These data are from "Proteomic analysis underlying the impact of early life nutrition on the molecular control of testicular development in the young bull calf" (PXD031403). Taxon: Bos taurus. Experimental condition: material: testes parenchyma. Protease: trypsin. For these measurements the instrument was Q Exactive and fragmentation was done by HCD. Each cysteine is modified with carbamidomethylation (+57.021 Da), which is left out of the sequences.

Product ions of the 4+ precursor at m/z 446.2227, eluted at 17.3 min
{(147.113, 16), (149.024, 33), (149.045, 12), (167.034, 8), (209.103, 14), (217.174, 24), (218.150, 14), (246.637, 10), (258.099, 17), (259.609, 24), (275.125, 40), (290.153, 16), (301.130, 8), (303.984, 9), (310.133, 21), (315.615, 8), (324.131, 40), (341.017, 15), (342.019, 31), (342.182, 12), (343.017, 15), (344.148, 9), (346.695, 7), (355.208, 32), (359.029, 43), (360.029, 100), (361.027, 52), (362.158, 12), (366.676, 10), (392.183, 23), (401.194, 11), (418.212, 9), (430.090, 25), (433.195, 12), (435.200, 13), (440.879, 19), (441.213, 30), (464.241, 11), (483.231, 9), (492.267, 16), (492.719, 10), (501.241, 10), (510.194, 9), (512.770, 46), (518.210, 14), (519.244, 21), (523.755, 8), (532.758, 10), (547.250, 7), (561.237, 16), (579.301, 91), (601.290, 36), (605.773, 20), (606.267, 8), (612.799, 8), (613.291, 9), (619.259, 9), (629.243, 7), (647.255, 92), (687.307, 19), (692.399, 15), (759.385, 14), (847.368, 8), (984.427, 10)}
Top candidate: REAGSEGAPPAPEEEKK, probable
Elemental formula: C74H120N22O29
Monoisotopic mass: 1780.8592 Da
Error: +1.4 ppm
Bond coverage: 6 of 16
Measured neutral mass: 1780.862 Da
Residues the ladder does not order: R1-S5, E6-G7, P10-A11, P12-K16
Ions assigned:
{(147.113, 16) "y1", (149.024, 33) "n/a", (149.045, 12) "n/a", (167.034, 8) "n/a", (209.103, 14) "n/a", (217.174, 24) "n/a", (218.150, 14) "n/a", (246.637, 10) "n/a", (258.099, 17) "n/a", (259.609, 24) "n/a", (275.125, 40) "n/a", (290.153, 16) "n/a", (301.130, 8) "n/a", (303.984, 9) "n/a", (310.133, 21) "n/a", (315.615, 8) "n/a", (324.131, 40) "n/a", (341.017, 15) "n/a", (342.019, 31) "n/a", (342.182, 12) "y9^3", (343.017, 15) "n/a", (344.148, 9) "n/a", (346.695, 7) "n/a", (355.208, 32) "n/a", (359.029, 43) "n/a", (360.029, 100) "n/a", (361.027, 52) "n/a", (362.158, 12) "n/a", (366.676, 10) "n/a", (392.183, 23) "n/a", (401.194, 11) "n/a", (418.212, 9) "n/a", (430.090, 25) "n/a", (433.195, 12) "n/a", (435.200, 13) "n/a", (440.879, 19) "n/a", (441.213, 30) "n/a", (464.241, 11) "y8^2", (483.231, 9) "b5-H2O", (492.267, 16) "n/a", (492.719, 10) "n/a", (501.241, 10) "b5", (510.194, 9) "n/a", (512.770, 46) "y9^2", (518.210, 14) "n/a", (519.244, 21) "n/a", (523.755, 8) "n/a", (532.758, 10) "n/a", (547.250, 7) "n/a", (561.237, 16) "n/a", (579.301, 91) "n/a", (601.290, 36) "n/a", (605.773, 20) "n/a", (606.267, 8) "n/a", (612.799, 8) "n/a", (613.291, 9) "n/a", (619.259, 9) "n/a", (629.243, 7) "n/a", (647.255, 92) "n/a", (687.307, 19) "b7", (692.399, 15) "n/a", (759.385, 14) "y6", (847.368, 8) "n/a", (984.427, 10) "n/a"}